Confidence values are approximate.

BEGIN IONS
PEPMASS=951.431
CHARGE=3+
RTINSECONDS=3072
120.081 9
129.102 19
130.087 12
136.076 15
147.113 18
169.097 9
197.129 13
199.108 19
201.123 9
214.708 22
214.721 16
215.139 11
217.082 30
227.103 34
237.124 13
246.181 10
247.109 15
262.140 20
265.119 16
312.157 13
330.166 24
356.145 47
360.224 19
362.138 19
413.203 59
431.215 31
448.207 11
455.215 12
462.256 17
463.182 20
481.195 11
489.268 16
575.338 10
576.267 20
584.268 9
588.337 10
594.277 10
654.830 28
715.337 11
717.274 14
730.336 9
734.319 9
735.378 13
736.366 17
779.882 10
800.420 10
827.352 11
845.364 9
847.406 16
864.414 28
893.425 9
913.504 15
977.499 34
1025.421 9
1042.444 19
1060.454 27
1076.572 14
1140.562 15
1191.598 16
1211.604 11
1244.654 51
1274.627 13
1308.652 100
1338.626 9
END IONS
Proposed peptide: ESEKQQDSQPEEVM(+15.99)DVLEM(+15.99)VENVK
Confidence: 99%
PTMs: oxidation on M14 and oxidation on M19
Formula: C116H190N30O49S2
Calculated monoisotopic mass: 2851.2739 Da
Bonds covered: 15 of 23
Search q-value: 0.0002
Species: Homo sapiens
Measured neutral mass: 2851.271 Da
Peak identities:
y1 147.11
y2 246.18
y3 360.22
y4 489.27
y5 588.34
y6 735.38
y7 864.41
y8 977.50
y9 1076.57
y10 1191.60
y11 1338.63
b2 217.08
b6 730.34
b7 845.36
b9 1060.45
y1-H2O 129.10
y1-NH3 130.09
y7-CH4SO 800.42
y8-CH4SO 913.50
y11-CH4SO 1274.63
b5-H2O 584.27
b7-H2O 827.35
b9-H2O 1042.44
internal PEE 356.15
internal VM(+15.99)D 362.14
internal PEEV 455.22
internal PEEVM(+15.99)D 717.27

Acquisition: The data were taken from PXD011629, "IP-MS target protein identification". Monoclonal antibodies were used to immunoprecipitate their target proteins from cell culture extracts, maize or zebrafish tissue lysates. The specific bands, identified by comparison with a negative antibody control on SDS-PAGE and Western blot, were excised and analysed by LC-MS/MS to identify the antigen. Recorded for this sample: material: SDS-PAGE gel band of immunoprecipitate; treatment: immunoprecipitation with monoclonal antibody; extract: antibody pull-down, in-gel digest. Proteolysis was carried out with trypsin. Fragmentation was done with HCD.